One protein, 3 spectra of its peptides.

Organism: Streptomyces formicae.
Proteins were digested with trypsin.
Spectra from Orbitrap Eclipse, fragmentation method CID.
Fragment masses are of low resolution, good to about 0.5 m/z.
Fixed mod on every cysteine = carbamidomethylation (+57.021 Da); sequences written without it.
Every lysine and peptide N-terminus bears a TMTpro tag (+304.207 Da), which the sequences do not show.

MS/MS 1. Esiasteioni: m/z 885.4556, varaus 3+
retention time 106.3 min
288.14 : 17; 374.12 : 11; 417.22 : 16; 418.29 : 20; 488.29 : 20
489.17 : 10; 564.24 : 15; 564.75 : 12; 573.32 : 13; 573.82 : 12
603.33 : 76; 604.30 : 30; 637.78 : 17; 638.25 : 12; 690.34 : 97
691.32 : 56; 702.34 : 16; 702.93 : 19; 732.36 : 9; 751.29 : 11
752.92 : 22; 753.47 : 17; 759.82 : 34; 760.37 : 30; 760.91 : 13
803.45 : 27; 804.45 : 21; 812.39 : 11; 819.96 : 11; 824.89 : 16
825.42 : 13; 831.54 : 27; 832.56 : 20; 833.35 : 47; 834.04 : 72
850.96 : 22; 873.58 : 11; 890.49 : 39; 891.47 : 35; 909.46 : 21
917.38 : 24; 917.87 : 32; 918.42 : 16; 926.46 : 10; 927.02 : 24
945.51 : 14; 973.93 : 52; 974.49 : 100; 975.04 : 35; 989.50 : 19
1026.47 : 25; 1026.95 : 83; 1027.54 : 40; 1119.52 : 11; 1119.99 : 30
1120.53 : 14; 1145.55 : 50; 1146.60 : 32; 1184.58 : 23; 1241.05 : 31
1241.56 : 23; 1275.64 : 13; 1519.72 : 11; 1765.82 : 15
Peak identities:
- y2, 288.14
- y3, 417.22
- y4, 488.29
- y5, 603.33
- y6, 690.34
- y7, 803.45
- y8, 890.49
- y9, 989.50
- y14^2+, 812.39
- b1, 418.29
- b4, 732.36
- b5, 831.54
- b6, 945.51
- b8, 1145.55
- b8^2+, 573.32
- b10^2+, 702.34
- b11^2+, 759.82
- b12^2+, 833.35
- b14^2+, 926.46
- b16^2+, 1026.95
- b18^2+, 1119.99
- b19^2+, 1184.58
- b20^2+, 1241.05
- b15-H2O^2+, 973.93
- y6 isotope, 691.32
- b8 isotope, 1146.60
Leading candidate: IADQVNSIEEDFVSLSDAELR
Estimated probability: 99%
Other candidates: nothing close

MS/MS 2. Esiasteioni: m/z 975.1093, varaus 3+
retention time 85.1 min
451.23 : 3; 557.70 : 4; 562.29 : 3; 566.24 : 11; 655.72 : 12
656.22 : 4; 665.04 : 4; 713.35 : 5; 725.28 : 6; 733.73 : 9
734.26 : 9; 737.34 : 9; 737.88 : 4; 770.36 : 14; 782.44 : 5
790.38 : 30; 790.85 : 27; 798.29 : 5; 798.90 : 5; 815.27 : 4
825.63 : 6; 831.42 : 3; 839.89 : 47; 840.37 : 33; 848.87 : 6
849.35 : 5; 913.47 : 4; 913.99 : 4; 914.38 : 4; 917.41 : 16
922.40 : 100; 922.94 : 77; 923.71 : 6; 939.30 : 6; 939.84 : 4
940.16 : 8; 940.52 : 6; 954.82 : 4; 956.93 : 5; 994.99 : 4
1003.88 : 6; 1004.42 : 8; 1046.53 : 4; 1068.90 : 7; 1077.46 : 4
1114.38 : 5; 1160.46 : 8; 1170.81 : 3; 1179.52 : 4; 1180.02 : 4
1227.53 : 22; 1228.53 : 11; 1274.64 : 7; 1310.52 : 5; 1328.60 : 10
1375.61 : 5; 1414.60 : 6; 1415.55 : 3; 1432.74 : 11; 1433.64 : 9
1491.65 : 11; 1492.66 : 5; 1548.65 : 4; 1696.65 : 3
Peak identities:
- y3, 451.23
- y4, 566.24
- y5, 713.35
- y6, 770.36
- y7, 917.41
- y8, 1046.53
- y9, 1160.46
- y10, 1274.64
- y11, 1375.61
- y12, 1432.74
- y13^2+, 798.29
- y14, 1696.65
- y14^2+, 848.87
- b2, 562.29
- b3, 725.28
- b6, 1114.38
- b7, 1227.53
- b8, 1328.60
- b9, 1491.65
- b10, 1548.65
- b13^2+, 939.30
- b14^2+, 1004.42
- b15^2+, 1077.46
- b17^2+, 1179.52
- y12-H2O, 1414.60
- y14-H2O^2+, 839.89
- b14-H2O^2+, 994.99
- b7 isotope, 1228.53
- y12-H2O isotope, 1415.55
- y12 isotope, 1433.64
- b9 isotope, 1492.66
Leading candidate: EQYNCDITYGTNNEFGFDYLR
Estimated probability: 99%
Other candidates: nothing close

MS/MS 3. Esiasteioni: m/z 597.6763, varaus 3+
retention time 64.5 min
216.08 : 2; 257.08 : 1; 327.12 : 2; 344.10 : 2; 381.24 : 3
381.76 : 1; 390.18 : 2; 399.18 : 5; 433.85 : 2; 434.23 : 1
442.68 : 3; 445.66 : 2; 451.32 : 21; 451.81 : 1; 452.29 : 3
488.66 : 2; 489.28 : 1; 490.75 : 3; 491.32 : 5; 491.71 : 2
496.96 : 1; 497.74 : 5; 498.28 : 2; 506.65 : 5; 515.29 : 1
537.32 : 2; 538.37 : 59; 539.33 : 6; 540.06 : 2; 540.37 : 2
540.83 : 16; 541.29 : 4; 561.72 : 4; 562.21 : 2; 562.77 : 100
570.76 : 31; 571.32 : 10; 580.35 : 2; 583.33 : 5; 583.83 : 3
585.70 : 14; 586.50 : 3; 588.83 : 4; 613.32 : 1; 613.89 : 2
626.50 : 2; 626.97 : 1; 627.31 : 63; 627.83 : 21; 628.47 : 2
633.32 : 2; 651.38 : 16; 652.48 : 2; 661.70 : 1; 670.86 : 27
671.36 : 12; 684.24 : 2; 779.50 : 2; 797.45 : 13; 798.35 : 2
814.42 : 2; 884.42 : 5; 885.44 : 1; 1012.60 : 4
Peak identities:
- y1, 451.32
- y2, 538.37
- y3, 651.38
- y4, 779.50
- b4, 797.45
- b5, 884.42
- b5^2+, 442.68
- b6, 1012.60
- b7^2+, 570.76
- b8^2+, 627.31
- b9^2+, 670.86
- b5-H2O^2+, 433.85
- y2 isotope, 539.33
- y3 isotope, 652.48
- b4 isotope, 798.35
- b5 isotope, 885.44
Leading candidate: SEYLSQQLSK
Estimated probability: 99%
Other candidates: nothing close

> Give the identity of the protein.
Protein translocase subunit SecA (secA, A0A291Q9L4).

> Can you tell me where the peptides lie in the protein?
IADQVNSIEEDFVSLSDAELR (22-42), EQYNCDITYGTNNEFGFDYLR (166-186), SEYLSQQLSK (460-469).

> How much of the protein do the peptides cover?
Residue count: 52 covered of 945 total (6%).